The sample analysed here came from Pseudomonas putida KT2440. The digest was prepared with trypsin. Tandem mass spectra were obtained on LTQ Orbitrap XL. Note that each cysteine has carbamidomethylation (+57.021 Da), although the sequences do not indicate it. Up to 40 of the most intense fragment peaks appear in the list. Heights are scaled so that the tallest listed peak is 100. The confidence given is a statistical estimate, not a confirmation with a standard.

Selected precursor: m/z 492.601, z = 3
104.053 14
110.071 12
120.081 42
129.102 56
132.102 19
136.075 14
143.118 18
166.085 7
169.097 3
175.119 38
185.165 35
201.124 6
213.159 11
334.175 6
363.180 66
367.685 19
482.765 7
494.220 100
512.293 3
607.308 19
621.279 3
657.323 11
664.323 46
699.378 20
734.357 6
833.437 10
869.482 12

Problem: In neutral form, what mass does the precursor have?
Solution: Take the m/z, subtract 1.00728, multiply what remains by 3, and you get 1474.781 Da.

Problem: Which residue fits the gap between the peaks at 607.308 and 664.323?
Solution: The gap equals 57.015 and corresponds to glycine (G), which has a residue mass of 57.021.

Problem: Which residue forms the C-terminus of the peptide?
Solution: R = arginine.

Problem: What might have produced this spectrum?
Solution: VIKGWDLGLMGMR (0.99)

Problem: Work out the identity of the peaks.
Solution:
m/z 104.053: Imm-M
m/z 175.119: y1
m/z 185.165: a2
m/z 213.159: b2
m/z 363.180: y3
m/z 494.220: y4
m/z 607.308: y5
m/z 664.323: y6
m/z 699.378: b6
m/z 869.482: b8

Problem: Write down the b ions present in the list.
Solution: b2, b6 and b8.

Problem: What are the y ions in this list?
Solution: y1, y3, y4, y5 and y6.